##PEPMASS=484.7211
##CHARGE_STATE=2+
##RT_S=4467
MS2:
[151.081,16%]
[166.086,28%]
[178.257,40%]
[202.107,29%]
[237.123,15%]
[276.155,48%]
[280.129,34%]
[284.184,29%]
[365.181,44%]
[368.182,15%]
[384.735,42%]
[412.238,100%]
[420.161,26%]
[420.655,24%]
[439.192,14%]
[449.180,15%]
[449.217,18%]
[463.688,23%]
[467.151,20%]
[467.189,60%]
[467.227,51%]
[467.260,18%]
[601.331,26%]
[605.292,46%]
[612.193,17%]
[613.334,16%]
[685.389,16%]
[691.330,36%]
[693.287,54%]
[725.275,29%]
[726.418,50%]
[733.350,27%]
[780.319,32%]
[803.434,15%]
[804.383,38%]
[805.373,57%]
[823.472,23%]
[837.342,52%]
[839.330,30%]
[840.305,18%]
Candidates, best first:
1. FPDEGFSGL (0.75)
2. GSSAMASTSGL (0.05)
3. something unlisted (0.20)
More than one peptide fits the precursor and some of the fragments.
Neutral mass: 967.428 Da
Annotated peaks (top candidate):
276.155	y3
693.287	b6
780.319	b7
837.342	b8
Probable second peptide in the scan: TFDAGLQAF (2+, m/z 485.24): y1 166.086, y2 237.123, y3 365.181, b6 605.292, b7 733.350, b8 804.383

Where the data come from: The specimen is from Homo sapiens. The sample: material: brain tumor tissue; clinical group: medulloblastoma; extract: HLA class I immunoprecipitation (W6/32). Take into account that no protease digestion was applied to these peptides. Acquisition: CID on Orbitrap Fusion Lumos.